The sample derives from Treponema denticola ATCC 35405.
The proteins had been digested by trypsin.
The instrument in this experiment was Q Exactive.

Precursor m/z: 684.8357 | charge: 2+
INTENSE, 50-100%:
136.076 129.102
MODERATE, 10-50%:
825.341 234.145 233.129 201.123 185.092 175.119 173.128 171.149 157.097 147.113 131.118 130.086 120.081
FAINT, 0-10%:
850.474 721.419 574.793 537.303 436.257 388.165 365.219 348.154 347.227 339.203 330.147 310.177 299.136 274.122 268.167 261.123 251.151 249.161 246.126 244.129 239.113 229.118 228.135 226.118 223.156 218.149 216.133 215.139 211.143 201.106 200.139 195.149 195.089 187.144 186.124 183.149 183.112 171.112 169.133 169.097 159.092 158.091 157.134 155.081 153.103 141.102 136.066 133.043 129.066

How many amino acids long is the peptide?
Its length is 12 residues.

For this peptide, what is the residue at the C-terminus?
Lysine, i.e. K.

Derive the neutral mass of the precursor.
The calculation (m/z − 1.00728) × 2 returns 1367.657 Da.

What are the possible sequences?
{"LC[Carbamidomethyl]NMEAITAFAK": "secure"}

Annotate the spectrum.
y1 147.113
y2 218.149
y3 365.219
y4 436.257
y5 537.303
y7 721.419
y8 850.474
b2 274.122
b3 388.165
y1-H2O 129.102
y1-NH3 130.086
y2-H2O 200.139
y2-NH3 201.123
a2 246.126
imm(F) 120.081
imm(C(cam)) 133.043

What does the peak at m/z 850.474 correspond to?
For m/z 850.474, the assignment is y8: the last 8 residues (EAITAFAK), charge 1+.

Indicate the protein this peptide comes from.
Aminotransferase, DegT/DnrJ/EryC1/StrS family (TDE_1426, Q73MT1), residues 141 to 152.

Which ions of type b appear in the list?
b2 and b3.

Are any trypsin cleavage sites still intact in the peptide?
No site was missed.